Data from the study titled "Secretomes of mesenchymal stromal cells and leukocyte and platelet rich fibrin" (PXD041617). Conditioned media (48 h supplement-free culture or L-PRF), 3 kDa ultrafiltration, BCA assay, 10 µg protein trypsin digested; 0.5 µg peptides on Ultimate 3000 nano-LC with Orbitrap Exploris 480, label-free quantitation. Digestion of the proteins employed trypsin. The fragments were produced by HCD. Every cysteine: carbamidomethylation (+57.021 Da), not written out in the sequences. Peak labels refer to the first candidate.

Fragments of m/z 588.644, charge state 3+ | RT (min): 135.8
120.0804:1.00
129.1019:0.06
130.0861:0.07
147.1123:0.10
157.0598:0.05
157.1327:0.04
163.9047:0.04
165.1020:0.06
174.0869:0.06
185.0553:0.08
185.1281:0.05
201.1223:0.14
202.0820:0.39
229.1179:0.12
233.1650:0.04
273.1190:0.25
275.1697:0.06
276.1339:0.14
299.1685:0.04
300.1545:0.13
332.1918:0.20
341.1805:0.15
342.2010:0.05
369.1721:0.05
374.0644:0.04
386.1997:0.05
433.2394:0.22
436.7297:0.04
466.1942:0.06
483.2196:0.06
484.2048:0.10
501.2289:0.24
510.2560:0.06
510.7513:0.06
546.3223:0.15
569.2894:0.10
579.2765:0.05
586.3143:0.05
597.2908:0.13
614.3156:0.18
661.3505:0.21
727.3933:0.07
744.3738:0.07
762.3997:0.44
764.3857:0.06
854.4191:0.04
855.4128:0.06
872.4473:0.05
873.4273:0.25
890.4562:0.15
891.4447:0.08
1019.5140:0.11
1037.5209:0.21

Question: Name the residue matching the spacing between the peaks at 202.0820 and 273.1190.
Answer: Measured gap 71.0370 versus residue mass 71.0371: a match to alanine (A).

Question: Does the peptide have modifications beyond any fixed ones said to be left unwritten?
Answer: Modifications to report: none.

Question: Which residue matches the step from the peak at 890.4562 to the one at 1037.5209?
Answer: The gap is 147.0647, which matches phenylalanine (F), residue mass 147.0684.

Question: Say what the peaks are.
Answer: y1 +K (147.1123) | y2 +Q (275.1697) | y3 +G (332.1918) | y4 +T (433.2394) | y5 +L (546.3223) | y6 +D (661.3505) | y7 +T (762.3997) | y8 +Q (890.4562) | y9 +F (1037.5209) | b2 +SN (202.0820) | b3 +A (273.1190) | b4 +L (386.1997) | b5 +D (501.2289) | b6 +I (614.3156) | b7 +I (727.3933) | y1-H2O (129.1019) | y1-NH3 (130.0861) | y8-H2O (872.4473) | y8-NH3 (873.4273) | y8-H2O++ (436.7297) | y9-H2O (1019.5140) | y9-H2O++ (510.2560) | y9-NH3++ (510.7513) | b2-NH3 (185.0553) | b4-NH3 (369.1721) | b5-H2O (483.2196) | b5-NH3 (484.2048) | b6-NH3 (597.2908) | a2 (174.0869) | a6 (586.3143) | int(AL-CO) (157.1327) | int(AL) (185.1281) | int(LD-CO) (201.1223) | int(LD) (229.1179) | int(FQ) (276.1339) | int(NAL) (299.1685) | int(ALD) (300.1545) | int(LDI) (342.2010) | F immonium (120.0804)

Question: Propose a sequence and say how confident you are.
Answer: SNALDIIFQTDLTGQK
Certainty: near certain, 99%
Alternatives: n/a

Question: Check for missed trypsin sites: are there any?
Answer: No, none.

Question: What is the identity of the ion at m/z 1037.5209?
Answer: Assignment for m/z 1037.5209: y9, i.e. the last 9 residues (FQTDLTGQK), charge 1+.

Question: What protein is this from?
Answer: Complement C1s subcomponent (C1S, P09871), residues 265 to 280.